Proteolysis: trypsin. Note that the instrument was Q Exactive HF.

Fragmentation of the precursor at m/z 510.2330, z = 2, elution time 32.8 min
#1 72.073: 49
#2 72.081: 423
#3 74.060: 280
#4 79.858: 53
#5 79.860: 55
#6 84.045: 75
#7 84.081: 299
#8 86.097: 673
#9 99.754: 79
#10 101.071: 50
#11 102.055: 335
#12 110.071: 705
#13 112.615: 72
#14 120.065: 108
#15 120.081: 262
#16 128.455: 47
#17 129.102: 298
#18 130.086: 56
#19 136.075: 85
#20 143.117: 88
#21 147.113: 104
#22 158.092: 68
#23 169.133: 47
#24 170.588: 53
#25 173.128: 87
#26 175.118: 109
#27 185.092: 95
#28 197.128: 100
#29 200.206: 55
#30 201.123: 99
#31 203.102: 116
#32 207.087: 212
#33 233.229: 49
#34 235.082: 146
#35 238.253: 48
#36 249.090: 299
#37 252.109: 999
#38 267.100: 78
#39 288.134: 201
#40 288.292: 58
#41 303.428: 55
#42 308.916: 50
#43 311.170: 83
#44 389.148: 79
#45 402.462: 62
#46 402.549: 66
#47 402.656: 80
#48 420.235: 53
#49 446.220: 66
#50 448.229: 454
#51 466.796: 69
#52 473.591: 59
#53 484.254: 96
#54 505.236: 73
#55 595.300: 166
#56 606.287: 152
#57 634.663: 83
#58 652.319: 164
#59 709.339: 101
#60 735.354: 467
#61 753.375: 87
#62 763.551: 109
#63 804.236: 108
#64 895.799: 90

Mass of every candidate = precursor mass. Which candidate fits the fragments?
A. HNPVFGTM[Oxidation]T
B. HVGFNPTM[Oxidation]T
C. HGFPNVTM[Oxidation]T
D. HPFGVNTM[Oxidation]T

A, HNPVFGTM[Oxidation]T.

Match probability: 0.99
Ion assignments: 72.081 V immonium, 74.060 T immonium, 102.055 y1-H2O, 110.071 H immonium, 120.065 y1, 120.081 F immonium, 169.133 int(PV-CO), 197.128 int(PV), 203.102 y2-CH4SO, 235.082 b2-NH3, 249.090 y2-H2O, 252.109 b2, 267.100 y2, 311.170 int(NPV), 420.235 a4, 448.229 b4, 595.300 b5, 652.319 b6, 735.354 b7-H2O